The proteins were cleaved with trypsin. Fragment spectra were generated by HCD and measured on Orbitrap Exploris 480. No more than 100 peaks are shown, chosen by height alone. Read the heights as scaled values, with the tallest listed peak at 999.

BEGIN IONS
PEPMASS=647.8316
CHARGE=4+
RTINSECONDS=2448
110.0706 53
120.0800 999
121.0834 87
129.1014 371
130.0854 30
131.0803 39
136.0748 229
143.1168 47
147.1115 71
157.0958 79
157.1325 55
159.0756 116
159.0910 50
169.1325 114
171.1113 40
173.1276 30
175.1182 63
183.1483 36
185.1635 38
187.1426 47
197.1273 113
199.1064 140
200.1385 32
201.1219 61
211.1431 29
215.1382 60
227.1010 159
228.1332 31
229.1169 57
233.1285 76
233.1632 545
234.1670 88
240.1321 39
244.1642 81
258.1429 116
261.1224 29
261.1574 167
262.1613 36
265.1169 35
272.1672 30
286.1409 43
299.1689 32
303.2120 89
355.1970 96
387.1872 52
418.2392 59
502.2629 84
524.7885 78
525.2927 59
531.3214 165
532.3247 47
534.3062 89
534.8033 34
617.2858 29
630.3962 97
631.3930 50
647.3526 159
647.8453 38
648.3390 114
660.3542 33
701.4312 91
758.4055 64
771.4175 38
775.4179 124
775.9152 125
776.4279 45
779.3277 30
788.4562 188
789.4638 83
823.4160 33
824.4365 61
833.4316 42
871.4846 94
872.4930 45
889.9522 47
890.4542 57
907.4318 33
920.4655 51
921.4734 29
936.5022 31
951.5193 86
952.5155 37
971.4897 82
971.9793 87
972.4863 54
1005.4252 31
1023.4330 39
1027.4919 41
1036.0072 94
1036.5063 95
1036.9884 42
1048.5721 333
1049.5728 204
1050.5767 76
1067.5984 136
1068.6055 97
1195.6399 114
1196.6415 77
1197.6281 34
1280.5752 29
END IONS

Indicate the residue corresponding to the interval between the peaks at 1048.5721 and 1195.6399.
Measured gap 147.0678 versus residue mass 147.0684: a match to phenylalanine (F).

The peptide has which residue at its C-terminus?
Lysine, K.

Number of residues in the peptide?
22 residues.

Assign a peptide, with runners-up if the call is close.
FLTGVEYNDPEKFPYSAVIDRK (firm, 99%)

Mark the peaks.
immonium F = 120.0800 | immonium F iso1 = 121.0834 | y1-H2O = 129.1014 | y1-NH3 = 130.0854 | internal-TG-CO = 131.0803 | immonium Y = 136.0748 | internal-AV-CO = 143.1168 | y1 = 147.1115 | internal-GV = 157.0958 | internal-TG = 159.0756 | internal-AV = 171.1113 | internal-LT-CO = 187.1426 | internal-LT-H2O = 197.1273 | internal-PE-CO = 199.1064 | internal-VE-CO = 201.1219 | internal-LT = 215.1382 | internal-PE = 227.1010 | internal-VE = 229.1169 | internal-PY-CO = 233.1285 | a2 = 233.1632 | a2 iso1 = 234.1670 | internal-EK-H2O = 240.1321 | internal-EK = 258.1429 | internal-PY = 261.1224 | b2 = 261.1574 | b2 iso1 = 262.1613 | y2 = 303.2120 | internal-PEK = 355.1970 | internal-TGVE = 387.1872 | y3 = 418.2392 | internal-PEKF = 502.2629 | y9++ = 524.7885 | y9++ iso1 = 525.2927 | y4 = 531.3214 | y4 iso1 = 532.3247 | y5 = 630.3962 | y6 = 701.4312 | y13++ = 775.4179 | y13++ iso1 = 775.9152 | y7 = 788.4562 | y7 iso1 = 789.4638 | y15++ = 889.9522 | y15++ iso1 = 890.4542 | y8 = 951.5193 | y8 iso1 = 952.5155 | y16++ = 971.4897 | y17-NH3++ = 1027.4919 | y17++ = 1036.0072 | y17++ iso1 = 1036.5063 | y9 = 1048.5721 | y9 iso1 = 1049.5728 | y9 iso2 = 1050.5767 | y10 = 1195.6399 | y10 iso1 = 1196.6415

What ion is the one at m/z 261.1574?
Ion b2 is the peak at m/z 261.1574: the first 2 residues (FL), charge 1+.

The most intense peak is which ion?
m/z 120.0800 = immonium F; the immonium ion of phenylalanine.

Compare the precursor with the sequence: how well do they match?
m/z calculated: 647.8312. Resulting error: +0.6 ppm.